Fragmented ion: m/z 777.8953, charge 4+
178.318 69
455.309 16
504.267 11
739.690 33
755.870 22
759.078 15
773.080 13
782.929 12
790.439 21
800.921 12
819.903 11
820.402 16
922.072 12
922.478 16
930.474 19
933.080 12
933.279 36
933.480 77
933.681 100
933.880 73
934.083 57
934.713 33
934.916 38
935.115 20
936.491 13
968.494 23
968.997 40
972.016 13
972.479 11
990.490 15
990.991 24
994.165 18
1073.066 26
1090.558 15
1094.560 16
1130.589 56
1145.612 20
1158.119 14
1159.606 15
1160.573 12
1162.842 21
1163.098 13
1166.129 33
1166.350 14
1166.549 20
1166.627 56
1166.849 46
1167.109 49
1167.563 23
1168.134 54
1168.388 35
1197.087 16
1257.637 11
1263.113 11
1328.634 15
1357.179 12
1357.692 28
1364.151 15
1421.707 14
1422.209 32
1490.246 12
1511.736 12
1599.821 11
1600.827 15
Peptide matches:
  RIPAMFGGPWDAHGQLFLTLEAMGVEHK: 90%
Mods: none
Elemental formula: C142H214N38O37S2
Calculated mass: 3107.5474 Da
Precursor error: +1.5 ppm
Explained intensity: 20%
Order not fixed by the main ion series: R1-A4, M5-F6, G8-W10, D11-G14, L16-V25
Annotated peaks:
c4: 455.309
c14++: 755.870
c7: 790.439
c15++: 819.903
c15++ isotope: 820.402
z18++: 990.490
z18++ isotope: 990.991
c10: 1130.589
z21++: 1160.573
y22++: 1197.087
c25++: 1357.179
y12-NH3: 1357.692
c26++: 1421.707
c26++ isotope: 1422.209
c27++: 1490.246
z14: 1599.821
z14+H: 1600.827

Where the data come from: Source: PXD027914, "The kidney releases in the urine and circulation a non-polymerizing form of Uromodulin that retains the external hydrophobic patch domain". Conditions of this sample: organism: Homo sapiens; method: Orbitrap Fusion Lumos, trypsin digest, EThcD. Peptides were generated by digestion with trypsin. Frag. method: EThcD.